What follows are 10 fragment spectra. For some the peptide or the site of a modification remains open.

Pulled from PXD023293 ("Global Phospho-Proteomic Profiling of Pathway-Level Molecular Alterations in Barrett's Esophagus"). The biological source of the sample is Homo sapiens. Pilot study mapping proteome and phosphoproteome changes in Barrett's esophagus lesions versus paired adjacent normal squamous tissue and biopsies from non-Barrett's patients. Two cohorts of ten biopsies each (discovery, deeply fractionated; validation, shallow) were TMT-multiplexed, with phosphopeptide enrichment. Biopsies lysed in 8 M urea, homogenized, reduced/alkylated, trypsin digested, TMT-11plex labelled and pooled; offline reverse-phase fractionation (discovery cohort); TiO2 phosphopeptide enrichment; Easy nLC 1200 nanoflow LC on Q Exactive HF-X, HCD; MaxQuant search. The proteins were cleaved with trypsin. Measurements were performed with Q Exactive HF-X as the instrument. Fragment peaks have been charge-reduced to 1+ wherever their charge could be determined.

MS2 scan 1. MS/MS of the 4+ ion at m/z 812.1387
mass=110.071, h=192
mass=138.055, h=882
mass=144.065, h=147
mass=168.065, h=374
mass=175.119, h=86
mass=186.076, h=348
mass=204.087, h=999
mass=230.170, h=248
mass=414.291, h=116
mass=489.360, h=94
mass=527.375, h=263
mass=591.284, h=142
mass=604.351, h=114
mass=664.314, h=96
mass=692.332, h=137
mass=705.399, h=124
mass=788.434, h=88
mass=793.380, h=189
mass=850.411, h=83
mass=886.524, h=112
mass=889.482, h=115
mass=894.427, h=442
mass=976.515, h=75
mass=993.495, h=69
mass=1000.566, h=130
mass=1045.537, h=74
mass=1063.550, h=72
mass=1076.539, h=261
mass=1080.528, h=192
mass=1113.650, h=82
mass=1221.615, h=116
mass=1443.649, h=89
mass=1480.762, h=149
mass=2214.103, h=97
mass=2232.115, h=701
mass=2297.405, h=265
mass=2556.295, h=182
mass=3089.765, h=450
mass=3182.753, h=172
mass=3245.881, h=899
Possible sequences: not identified
Neutral mass: 3244.526 Da

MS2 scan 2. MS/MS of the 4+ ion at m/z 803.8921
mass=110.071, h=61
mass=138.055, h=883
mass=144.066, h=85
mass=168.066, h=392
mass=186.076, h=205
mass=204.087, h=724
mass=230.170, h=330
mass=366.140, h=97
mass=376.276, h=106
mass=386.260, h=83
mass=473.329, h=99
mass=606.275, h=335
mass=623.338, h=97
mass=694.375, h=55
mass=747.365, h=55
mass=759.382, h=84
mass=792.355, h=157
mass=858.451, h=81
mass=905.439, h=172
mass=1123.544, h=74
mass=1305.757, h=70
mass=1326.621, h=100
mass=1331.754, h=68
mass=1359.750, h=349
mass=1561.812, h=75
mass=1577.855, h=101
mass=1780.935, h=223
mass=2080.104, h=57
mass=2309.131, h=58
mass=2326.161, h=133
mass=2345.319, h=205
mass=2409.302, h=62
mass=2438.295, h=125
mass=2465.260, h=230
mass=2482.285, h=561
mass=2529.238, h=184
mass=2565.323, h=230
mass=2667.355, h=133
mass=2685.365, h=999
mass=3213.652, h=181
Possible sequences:
1) [TMT6plex]-TC[Carbamidomethyl]DWLPK[TMT6plex]PN[Glycan:HexNAc2Hex2]MSASC[Carbamidomethyl]K[TMT6plex] - highly likely, 90%
Modifications: a TMT 6/10/11-plex tag on the N-terminus, carbamidomethylation on C2, a TMT 6/10/11-plex tag on K7, an N-glycan of composition HexNAc2Hex2 on N9, carbamidomethylation on C14 and a TMT 6/10/11-plex tag on K15; Chemical formula: C127[13C]12H225N26[15N]3O50S3; Error: -1.2 ppm; Share of listed intensity explained: 70%; Source protein: Prosaposin (PSAP, P07602); Neutral mass: 3211.539 Da; Order not shown by the fragments: T1-D3, P6-K7, P8-S11, S13-C14
Interpreted peaks: 138.055 = oxonium HexNAc fragment | 144.066 = oxonium HexNAc fragment | 168.066 = oxonium HexNAc-2H2O | 186.076 = oxonium HexNAc-H2O | 204.087 = oxonium HexNAc | 230.170 = tag ion | 366.140 = oxonium HexHexNAc | 376.276 = y1 | 606.275 = b3 | 623.338 = y3 | 694.375 = y4 | 792.355 = b4 | 905.439 = b5 | 1123.544 = y8 | 1331.754 = a7 | 1359.750 = b7 | 1577.855 = y10 | 2482.285 = Y0 | 2685.365 = Y1

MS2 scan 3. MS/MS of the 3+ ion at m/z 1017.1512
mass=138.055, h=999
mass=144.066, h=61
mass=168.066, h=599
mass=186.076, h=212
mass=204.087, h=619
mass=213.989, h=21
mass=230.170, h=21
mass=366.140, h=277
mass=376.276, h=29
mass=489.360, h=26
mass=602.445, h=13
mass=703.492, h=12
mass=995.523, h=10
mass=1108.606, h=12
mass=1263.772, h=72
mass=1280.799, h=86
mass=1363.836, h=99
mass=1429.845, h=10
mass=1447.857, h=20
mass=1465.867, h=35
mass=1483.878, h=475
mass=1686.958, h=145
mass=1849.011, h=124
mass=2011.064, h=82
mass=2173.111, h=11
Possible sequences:
1) [TMT6plex]-ANYTILK[TMT6plex] carrying about 1769 Da of N-glycan of unsettled composition - highly likely, 90%
Neutral mass: 3048.432 Da
Interpreted peaks: 138.055 = oxonium HexNAc fragment | 144.066 = oxonium HexNAc fragment | 168.066 = oxonium HexNAc-2H2O | 186.076 = oxonium HexNAc-H2O | 204.087 = oxonium HexNAc | 230.170 = tag ion | 366.140 = oxonium HexHexNAc | 376.276 = y1 | 489.360 = y2 | 602.445 = y3 | 703.492 = y4 | 1280.799 = Y0 | 1483.878 = Y1 | 1686.958 = Y2 | 1849.011 = Y3 | 2011.064 = Y4 | 2173.111 = Y5

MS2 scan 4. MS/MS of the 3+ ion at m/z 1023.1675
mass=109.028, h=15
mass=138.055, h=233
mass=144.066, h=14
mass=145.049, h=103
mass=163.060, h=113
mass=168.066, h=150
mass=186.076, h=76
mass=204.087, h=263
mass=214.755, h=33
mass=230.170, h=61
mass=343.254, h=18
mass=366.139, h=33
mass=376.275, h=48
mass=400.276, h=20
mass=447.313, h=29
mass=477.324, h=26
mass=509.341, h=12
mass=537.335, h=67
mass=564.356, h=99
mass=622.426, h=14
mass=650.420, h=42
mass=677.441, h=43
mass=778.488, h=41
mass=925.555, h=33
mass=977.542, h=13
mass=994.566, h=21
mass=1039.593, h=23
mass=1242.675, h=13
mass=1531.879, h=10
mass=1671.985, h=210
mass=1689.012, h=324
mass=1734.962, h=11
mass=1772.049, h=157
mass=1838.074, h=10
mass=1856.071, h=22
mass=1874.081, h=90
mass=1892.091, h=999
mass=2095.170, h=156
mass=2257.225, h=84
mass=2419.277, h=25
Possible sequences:
1) [TMT6plex]-LGHIN[Glycan:HexNAc2Hex6]FTISTK[TMT6plex] - highly likely, 90%
Modifications: a TMT 6/10/11-plex tag on the N-terminus, an N-glycan of composition HexNAc2Hex6 on N5 and a TMT 6/10/11-plex tag on K11; Chemical formula: C124[13C]8H217N19[15N]2O60; Error: +0.7 ppm; Share of listed intensity explained: 78%; Source protein: Alpha-2-macroglobulin-like protein 1 (A2ML1, A8K2U0); Neutral mass: 3066.481 Da; Order not shown by the fragments: none
Interpreted peaks: 138.055 = oxonium HexNAc fragment | 144.066 = oxonium HexNAc fragment | 168.066 = oxonium HexNAc-2H2O | 186.076 = oxonium HexNAc-H2O | 204.087 = oxonium HexNAc | 230.170 = tag ion | 343.254 = b1 | 366.139 = oxonium HexHexNAc | 376.275 = y1 | 400.276 = b2 | 477.324 = y2 | 509.341 = a3 | 537.335 = b3 | 564.356 = y3 | 622.426 = a4 | 650.420 = b4 | 677.441 = y4 | 778.488 = y5 | 925.555 = y6 | 994.566 = b7-H2O | 1039.593 = y7 | 1689.012 = Y0 | 1892.091 = Y1 | 2095.170 = Y2 | 2257.225 = Y3 | 2419.277 = Y4

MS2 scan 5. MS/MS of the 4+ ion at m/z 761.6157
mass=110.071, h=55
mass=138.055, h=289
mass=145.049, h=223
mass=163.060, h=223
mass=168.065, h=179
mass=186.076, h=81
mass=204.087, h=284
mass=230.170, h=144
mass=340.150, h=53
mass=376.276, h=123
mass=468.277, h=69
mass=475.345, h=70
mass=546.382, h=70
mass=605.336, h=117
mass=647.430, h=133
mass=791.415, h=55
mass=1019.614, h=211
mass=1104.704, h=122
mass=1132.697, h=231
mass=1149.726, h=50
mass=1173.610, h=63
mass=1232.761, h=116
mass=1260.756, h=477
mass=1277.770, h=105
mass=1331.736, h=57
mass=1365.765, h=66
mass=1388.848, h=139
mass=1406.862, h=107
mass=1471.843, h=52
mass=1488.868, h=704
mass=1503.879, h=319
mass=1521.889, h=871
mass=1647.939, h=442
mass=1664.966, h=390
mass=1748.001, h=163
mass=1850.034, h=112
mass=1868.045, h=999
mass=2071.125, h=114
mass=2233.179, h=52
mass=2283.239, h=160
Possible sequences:
1) [TMT6plex]-THHWN[Glycan:HexNAc2Hex6]ITAVK[TMT6plex] - highly likely, 90%
Modifications: a TMT 6/10/11-plex tag on the N-terminus, an N-glycan of composition HexNAc2Hex6 on N5 and a TMT 6/10/11-plex tag on K10; Chemical formula: C123[13C]8H209N21[15N]2O58; Error: +0.5 ppm; Share of listed intensity explained: 40%; Source protein: Alpha-2-macroglobulin-like protein 1 (A2ML1, A8K2U0); Neutral mass: 3042.434 Da; Order not shown by the fragments: T1-H2, N5-I6
Interpreted peaks: 110.071 = immonium H | 138.055 = oxonium HexNAc fragment | 168.065 = oxonium HexNAc-2H2O | 186.076 = oxonium HexNAc-H2O | 204.087 = oxonium HexNAc | 230.170 = tag ion | 376.276 = y1 | 468.277 = b2 | 475.345 = y2 | 546.382 = y3 | 605.336 = b3 | 647.430 = y4 | 791.415 = b4 | 1173.610 = b8-NH3 | 1664.966 = Y0 | 1868.045 = Y1 | 2071.125 = Y2 | 2233.179 = Y3

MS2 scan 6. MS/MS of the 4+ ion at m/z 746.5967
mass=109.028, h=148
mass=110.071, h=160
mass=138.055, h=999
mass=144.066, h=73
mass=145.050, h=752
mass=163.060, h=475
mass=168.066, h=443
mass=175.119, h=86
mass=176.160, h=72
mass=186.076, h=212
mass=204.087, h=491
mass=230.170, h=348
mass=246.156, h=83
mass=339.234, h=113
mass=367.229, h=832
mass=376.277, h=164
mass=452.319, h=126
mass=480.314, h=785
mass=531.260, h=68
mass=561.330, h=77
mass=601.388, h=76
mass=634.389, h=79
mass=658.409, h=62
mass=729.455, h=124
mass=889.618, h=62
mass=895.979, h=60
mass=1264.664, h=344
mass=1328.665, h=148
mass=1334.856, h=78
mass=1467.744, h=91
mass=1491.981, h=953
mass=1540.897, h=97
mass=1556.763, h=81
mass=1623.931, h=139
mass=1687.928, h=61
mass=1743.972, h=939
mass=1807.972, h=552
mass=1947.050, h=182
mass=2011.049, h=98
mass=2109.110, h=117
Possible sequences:
1) [TMT6plex]-HIPGLIHN[Glycan:HexNAc2Hex6]M[Oxidation]TAR - highly likely, 90%
Modifications: a TMT 6/10/11-plex tag on the N-terminus, an N-glycan of composition HexNAc2Hex6 on N8 and oxidation on M9; Chemical formula: C119[13C]4H204N23[15N]O58S; Error: +0.0 ppm; Share of listed intensity explained: 52%; Source protein: Extracellular matrix protein 1 (ECM1, Q16610); Neutral mass: 2982.358 Da; Order not shown by the fragments: P3-G4, L5-T10
Interpreted peaks: 110.071 = immonium H | 138.055 = oxonium HexNAc fragment | 144.066 = oxonium HexNAc fragment | 168.066 = oxonium HexNAc-2H2O | 175.119 = y1 | 186.076 = oxonium HexNAc-H2O | 204.087 = oxonium HexNAc | 230.170 = tag ion | 246.156 = y2 | 339.234 = a1 | 367.229 = b1 | 452.319 = a2 | 480.314 = b2 | 634.389 = b4 | 729.455 = b5-H2O | 1807.972 = Y1 | 2011.049 = Y2

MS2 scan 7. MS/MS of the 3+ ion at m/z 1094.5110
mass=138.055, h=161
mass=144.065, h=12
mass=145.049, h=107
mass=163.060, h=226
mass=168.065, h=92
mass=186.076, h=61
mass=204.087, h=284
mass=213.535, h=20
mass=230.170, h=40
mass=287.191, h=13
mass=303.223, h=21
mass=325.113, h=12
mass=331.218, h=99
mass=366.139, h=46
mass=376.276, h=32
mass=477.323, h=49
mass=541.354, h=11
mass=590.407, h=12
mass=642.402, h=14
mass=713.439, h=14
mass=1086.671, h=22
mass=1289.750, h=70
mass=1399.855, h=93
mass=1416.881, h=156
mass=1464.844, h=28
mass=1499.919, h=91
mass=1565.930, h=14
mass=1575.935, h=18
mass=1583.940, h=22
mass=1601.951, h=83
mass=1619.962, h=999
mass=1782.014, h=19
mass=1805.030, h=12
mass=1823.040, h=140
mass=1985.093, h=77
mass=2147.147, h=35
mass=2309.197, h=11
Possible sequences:
1) [TMT6plex]-TPLTAN[Glycan:HexNAc2Hex9]ITK[TMT6plex] - highly likely, 90%
Modifications: a TMT 6/10/11-plex tag on the N-terminus, an N-glycan of composition HexNAc2Hex9 on N6 and a TMT 6/10/11-plex tag on K9; Chemical formula: C128[13C]8H231N15[15N]2O73; Error: +0.5 ppm; Share of listed intensity explained: 75%; Neutral mass: 3280.511 Da; Order not shown by the fragments: P2-L3
Interpreted peaks: 138.055 = oxonium HexNAc fragment | 144.065 = oxonium HexNAc fragment | 168.065 = oxonium HexNAc-2H2O | 186.076 = oxonium HexNAc-H2O | 204.087 = oxonium HexNAc | 230.170 = tag ion | 287.191 = y3-NH3^2 | 303.223 = a1 | 331.218 = b1 | 366.139 = oxonium HexHexNAc | 376.276 = y1 | 477.323 = y2 | 541.354 = b3 | 590.407 = y3 | 642.402 = b4 | 713.439 = b5 | 1086.671 = y8 | 1416.881 = Y0 | 1619.962 = Y1 | 1823.040 = Y2 | 1985.093 = Y3 | 2147.147 = Y4 | 2309.197 = Y5

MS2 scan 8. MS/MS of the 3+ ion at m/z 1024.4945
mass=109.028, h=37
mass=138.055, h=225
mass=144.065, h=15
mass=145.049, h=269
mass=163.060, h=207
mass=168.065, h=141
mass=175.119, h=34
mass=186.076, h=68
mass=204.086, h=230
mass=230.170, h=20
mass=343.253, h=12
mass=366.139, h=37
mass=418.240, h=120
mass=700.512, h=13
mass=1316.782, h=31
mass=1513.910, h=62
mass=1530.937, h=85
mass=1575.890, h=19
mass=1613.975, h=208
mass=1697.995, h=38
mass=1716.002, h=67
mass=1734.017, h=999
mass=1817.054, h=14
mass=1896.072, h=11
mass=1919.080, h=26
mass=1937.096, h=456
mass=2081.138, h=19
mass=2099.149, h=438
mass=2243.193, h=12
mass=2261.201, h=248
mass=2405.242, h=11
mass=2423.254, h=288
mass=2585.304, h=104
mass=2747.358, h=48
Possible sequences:
1) [TMT6plex]-LK[TMT6plex]AIN[Glycan:HexNAc2Hex7]DTAAR - highly likely, 90%
Modifications: a TMT 6/10/11-plex tag on the N-terminus, a TMT 6/10/11-plex tag on K2 and an N-glycan of composition HexNAc2Hex7 on N5; Chemical formula: C119[13C]8H217N19[15N]2O64; Error: +1.2 ppm; Share of listed intensity explained: 74%; Source protein: Desmocollin-2 (DSC2, Q02487); Neutral mass: 3070.462 Da; Order not shown by the fragments: A3-D6, T7-A9
Interpreted peaks: 138.055 = oxonium HexNAc fragment | 144.065 = oxonium HexNAc fragment | 168.065 = oxonium HexNAc-2H2O | 175.119 = y1 | 186.076 = oxonium HexNAc-H2O | 204.086 = oxonium HexNAc | 230.170 = tag ion | 343.253 = b1 | 366.139 = oxonium HexHexNAc | 418.240 = y4 | 700.512 = b2 | 1530.937 = Y0 | 1734.017 = Y1 | 1937.096 = Y2 | 2099.149 = Y3 | 2261.201 = Y4 | 2423.254 = Y5

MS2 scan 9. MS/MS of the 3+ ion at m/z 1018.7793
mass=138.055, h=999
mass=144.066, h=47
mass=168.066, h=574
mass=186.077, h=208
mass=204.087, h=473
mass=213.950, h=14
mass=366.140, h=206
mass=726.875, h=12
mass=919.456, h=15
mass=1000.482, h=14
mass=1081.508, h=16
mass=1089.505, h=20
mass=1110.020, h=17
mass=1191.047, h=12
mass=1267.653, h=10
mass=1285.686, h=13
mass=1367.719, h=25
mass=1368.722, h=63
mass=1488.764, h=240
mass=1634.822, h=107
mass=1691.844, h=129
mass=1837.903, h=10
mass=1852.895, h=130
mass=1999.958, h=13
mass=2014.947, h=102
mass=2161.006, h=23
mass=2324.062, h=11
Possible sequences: not identified
Neutral mass: 3053.316 Da

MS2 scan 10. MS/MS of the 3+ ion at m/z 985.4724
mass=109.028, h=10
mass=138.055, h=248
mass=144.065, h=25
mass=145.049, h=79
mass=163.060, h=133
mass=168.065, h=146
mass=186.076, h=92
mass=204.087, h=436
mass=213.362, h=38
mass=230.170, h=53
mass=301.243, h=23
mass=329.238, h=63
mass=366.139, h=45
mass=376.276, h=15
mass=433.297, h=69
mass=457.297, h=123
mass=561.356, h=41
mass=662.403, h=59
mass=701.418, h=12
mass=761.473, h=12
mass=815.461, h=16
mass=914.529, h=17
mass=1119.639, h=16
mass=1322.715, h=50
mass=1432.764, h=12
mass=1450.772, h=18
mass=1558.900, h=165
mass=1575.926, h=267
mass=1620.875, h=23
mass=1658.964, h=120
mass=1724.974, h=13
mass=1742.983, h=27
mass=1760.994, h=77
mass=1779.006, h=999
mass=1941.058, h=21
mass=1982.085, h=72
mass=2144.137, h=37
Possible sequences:
1) [TMT6plex]-VQPFN[Glycan:HexNAc2Hex6]VTQGK[TMT6plex] - highly likely, 90%
Modifications: a TMT 6/10/11-plex tag on the N-terminus, an N-glycan of composition HexNAc2Hex6 on N5 and a TMT 6/10/11-plex tag on K10; Chemical formula: C118[13C]8H206N18[15N]2O59; Error: +0.4 ppm; Share of listed intensity explained: 79%; Source protein: Lysosome-associated membrane glycoprotein 2 (LAMP2, P13473); Neutral mass: 2953.395 Da; Order not shown by the fragments: P3-F4
Interpreted peaks: 138.055 = oxonium HexNAc fragment | 144.065 = oxonium HexNAc fragment | 168.065 = oxonium HexNAc-2H2O | 186.076 = oxonium HexNAc-H2O | 204.087 = oxonium HexNAc | 230.170 = tag ion | 301.243 = a1 | 329.238 = b1 | 366.139 = oxonium HexHexNAc | 376.276 = y1 | 433.297 = y2 | 457.297 = b2 | 561.356 = y3 | 662.403 = y4 | 701.418 = b4 | 761.473 = y5 | 815.461 = b5 | 914.529 = b6 | 1119.639 = y8 | 1575.926 = Y0 | 1779.006 = Y1 | 1982.085 = Y2 | 2144.137 = Y3